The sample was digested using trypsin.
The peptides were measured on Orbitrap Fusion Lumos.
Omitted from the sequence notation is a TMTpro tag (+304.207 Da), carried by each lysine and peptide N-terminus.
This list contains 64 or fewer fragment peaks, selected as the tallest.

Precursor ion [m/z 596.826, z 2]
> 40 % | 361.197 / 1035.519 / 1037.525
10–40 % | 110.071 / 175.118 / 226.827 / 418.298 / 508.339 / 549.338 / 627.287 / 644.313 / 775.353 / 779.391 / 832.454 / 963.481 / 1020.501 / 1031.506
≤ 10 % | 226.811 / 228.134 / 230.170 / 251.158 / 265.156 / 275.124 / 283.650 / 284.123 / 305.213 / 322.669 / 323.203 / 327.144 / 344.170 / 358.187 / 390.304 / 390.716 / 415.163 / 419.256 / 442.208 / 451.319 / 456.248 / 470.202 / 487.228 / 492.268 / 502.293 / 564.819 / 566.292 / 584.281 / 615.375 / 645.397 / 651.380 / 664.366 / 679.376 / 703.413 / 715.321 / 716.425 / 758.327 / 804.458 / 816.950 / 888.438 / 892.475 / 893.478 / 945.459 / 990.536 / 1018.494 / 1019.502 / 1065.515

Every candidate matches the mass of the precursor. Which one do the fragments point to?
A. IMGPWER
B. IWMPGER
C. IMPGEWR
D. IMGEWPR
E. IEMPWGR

C, that is, IMPGEWR. Matched b and y ions: 6 for A, 3 for B, 8 for C, 5 for D and 3 for E.

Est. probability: 95%
Peak labels: y1 (175.118), internal PGE (284.123), tag ion (305.213), y2-NH3 (344.170), y2 (361.197), a1 (390.304), internal MPGE (415.163), b1 (418.298), internal PGEW (470.202), b2 (549.338), y5-NH3 (627.287), y5 (644.313), b4 (703.413), y6-NH3 (758.327), y6 (775.353), a5 (804.458), b5 (832.454)
Looks chimeric with: IMDDLIHHGK, charge 3, m/z 596.34; its peaks: y1 (451.319), y2 (508.339), y3 (645.397), b3 (664.366), b4 (779.391), b5 (892.475)